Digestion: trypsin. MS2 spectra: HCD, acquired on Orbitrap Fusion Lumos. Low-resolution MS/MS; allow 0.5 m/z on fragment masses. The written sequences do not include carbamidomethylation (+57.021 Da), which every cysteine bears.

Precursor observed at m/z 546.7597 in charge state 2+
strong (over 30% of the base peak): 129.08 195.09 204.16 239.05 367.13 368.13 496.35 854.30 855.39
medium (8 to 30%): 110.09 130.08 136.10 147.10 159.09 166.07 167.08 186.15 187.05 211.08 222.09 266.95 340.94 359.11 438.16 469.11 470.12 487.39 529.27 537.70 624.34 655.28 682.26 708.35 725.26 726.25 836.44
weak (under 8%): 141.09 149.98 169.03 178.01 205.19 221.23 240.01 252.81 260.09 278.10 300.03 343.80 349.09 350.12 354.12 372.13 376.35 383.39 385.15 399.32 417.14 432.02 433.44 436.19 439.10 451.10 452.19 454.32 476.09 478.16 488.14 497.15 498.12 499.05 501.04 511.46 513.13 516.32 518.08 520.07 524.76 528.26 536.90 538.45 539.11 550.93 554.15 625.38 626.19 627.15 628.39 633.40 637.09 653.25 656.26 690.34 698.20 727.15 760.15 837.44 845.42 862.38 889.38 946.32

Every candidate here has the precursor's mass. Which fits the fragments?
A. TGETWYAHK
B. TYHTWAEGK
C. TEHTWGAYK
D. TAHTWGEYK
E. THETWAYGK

Answer: E
In terms of matched b and y ions, the counts are 6 for A, 6 for B, 11 for C, 5 for D and 15 for E.

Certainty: confident
Peak labels: 110.09 = immonium H | 129.08 = y1-H2O+ | 136.10 = immonium Y | 147.10 = y1+ | 159.09 = immonium W | 186.15 = y2-H2O+ | 204.16 = y2+ | 211.08 = a2+ | 239.05 = b2+ | 349.09 = y3-H2O+ | 367.13 = y3+ | 368.13 = b3+ | 438.16 = y4+ | 439.10 = y4+ isotope | 451.10 = b4-H2O+ | 469.11 = b4+ | 496.35 = y8++ | 537.70 = prec-H2O++ | 624.34 = y5+ | 655.28 = b5+ | 656.26 = b5+ isotope | 708.35 = y6-NH3+ or b6-H2O+ | 725.26 = y6+ | 726.25 = b6+ | 727.15 = b6+ isotope | 854.30 = y7+ | 855.39 = y7+ isotope | 889.38 = b7+ | 946.32 = b8+